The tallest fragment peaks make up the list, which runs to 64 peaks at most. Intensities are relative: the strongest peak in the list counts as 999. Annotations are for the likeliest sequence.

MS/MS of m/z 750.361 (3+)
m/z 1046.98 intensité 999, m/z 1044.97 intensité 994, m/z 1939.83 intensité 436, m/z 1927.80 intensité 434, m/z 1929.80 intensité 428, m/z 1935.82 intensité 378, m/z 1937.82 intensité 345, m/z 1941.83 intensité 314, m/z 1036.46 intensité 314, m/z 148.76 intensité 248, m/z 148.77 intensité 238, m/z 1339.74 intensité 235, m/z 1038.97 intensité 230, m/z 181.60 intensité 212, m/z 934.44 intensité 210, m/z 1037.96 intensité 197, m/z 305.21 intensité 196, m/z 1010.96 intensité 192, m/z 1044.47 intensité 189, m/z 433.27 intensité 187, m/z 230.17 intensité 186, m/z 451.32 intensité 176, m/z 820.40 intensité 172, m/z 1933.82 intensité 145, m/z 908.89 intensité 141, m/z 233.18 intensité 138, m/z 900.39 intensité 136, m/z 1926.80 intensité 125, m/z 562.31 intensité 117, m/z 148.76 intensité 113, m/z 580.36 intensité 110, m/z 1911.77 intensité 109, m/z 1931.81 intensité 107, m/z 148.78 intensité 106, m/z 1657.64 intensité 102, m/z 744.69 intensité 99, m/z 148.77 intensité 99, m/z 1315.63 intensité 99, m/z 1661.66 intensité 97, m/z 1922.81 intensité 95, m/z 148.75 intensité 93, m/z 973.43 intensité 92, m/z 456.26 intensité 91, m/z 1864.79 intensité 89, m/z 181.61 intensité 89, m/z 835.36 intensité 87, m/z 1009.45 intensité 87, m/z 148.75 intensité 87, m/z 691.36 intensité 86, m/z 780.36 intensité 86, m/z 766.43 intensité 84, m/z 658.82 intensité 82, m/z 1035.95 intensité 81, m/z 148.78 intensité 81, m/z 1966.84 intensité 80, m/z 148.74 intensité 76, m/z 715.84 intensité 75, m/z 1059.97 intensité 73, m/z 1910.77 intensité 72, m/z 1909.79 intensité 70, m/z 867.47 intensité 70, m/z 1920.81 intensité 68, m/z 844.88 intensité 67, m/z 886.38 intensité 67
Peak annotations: 451.32 [y1 +K[TMTpro]] | 580.36 [y2 +E] | 766.43 [y4 +GE] | 867.47 [y5 +T] | 1315.63 [y9] | 433.27 [b1 +[TMTpro]-Q] | 562.31 [b2 +E] | 691.36 [b3 +E] | 820.40 [b4 +E] | 934.44 [b5 +N] | 900.39 [y13-NH3(2+)] | 744.69 [precursor-NH3(3+)] | 305.21 [tag ion]
First choice: [TMTpro]-QEEENPAEETGEEK[TMTpro] with a sodium ion in place of a proton (+21.982 Da) (unlocalised) (90%)
Protein's organism: Mus musculus

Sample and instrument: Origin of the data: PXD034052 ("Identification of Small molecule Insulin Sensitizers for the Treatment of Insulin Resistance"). Sample from Mus musculus. The study develops a luminescence-based high-throughput assay for GLUT4 translocation and identifies a small-molecule insulin sensitizer that acts through Unc119 proteins, independently of PPAR. Proteomics samples were TMTpro 16-plex labelled, pooled and fractionated, so each run holds a mix of conditions. Enzyme: trypsin. The mass spectrometer used was Orbitrap Eclipse, with HCD as the fragmentation method.